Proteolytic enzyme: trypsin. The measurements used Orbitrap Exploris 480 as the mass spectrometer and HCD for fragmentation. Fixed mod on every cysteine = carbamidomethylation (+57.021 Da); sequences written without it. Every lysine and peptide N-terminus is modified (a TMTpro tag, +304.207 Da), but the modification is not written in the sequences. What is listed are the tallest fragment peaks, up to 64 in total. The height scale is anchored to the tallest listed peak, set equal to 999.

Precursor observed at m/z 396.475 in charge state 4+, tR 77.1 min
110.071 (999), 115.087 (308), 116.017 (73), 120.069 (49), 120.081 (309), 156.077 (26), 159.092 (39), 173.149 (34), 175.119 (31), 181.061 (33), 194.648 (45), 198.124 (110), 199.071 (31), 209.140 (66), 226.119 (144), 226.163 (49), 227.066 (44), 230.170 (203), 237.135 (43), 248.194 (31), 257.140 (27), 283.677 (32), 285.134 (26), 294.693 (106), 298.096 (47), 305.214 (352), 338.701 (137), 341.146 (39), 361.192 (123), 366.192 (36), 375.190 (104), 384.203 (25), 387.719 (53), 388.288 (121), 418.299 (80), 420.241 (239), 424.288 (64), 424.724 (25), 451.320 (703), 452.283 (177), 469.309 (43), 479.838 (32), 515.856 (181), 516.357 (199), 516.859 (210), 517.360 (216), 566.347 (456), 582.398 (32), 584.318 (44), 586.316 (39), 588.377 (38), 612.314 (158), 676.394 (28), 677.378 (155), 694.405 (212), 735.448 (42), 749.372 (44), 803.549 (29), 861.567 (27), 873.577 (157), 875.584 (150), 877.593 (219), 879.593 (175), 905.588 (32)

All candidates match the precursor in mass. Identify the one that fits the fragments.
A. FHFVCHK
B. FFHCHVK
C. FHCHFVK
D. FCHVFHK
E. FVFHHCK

D
Compare the matched b and y ions: 5 for A, 3 for B, 5 for C, 10 for D and 3 for E.

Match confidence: 0.99
Fragment annotation: 110.071: imm(H), 120.081: imm(F), 226.163: y1^2, 294.693: y2^2, 305.214: tag ion, 375.190: b3^2, 384.203: internal-HVF, 424.288: a1, 424.724: b4^2, 451.320: y1, 452.283: b1, 584.318: a2, 588.377: y2, 612.314: b2, 735.448: y3, 749.372: b3